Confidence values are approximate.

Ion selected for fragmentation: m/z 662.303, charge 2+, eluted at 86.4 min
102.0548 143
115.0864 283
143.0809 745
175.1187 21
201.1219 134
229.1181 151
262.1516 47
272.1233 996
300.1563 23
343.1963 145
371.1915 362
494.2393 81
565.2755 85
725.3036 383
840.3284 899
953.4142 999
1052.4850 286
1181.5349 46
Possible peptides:
1. AAEVIDC[Carbamidomethyl]ATMSR	0.99
PTMs: carbamidomethylation on C7; Formula: C52H90N16O20S2; Backbone bonds with an ion: 9 of 11; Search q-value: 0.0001; Neutral mass: 1322.591 Da; Order not shown by the fragments: T9-M10
Assignments:
102.0548: Imm-E
115.0864: a2
143.0809: b2
175.1187: y1
201.1219: int EV-28
229.1181: int EV
262.1516: y2
272.1233: b3
300.1563: int AEV
343.1963: a4
371.1915: b4
494.2393: y4
565.2755: y5
725.3036: y6
840.3284: y7
953.4142: y8
1052.4850: y9
1181.5349: y10

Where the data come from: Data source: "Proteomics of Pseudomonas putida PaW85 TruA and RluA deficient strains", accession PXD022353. Sample species: Pseudomonas putida KT2440. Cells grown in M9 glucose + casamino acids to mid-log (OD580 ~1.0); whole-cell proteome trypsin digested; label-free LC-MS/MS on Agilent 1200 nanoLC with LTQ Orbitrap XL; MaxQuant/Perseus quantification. Conditions of this sample: strain: PaW85 (KT2440 isogenic); material: whole cells; genotype: rluA deletion; medium: M9 glucose + casamino acids; time: mid-log phase. The digesting enzyme was trypsin. Which instrument? LTQ Orbitrap XL.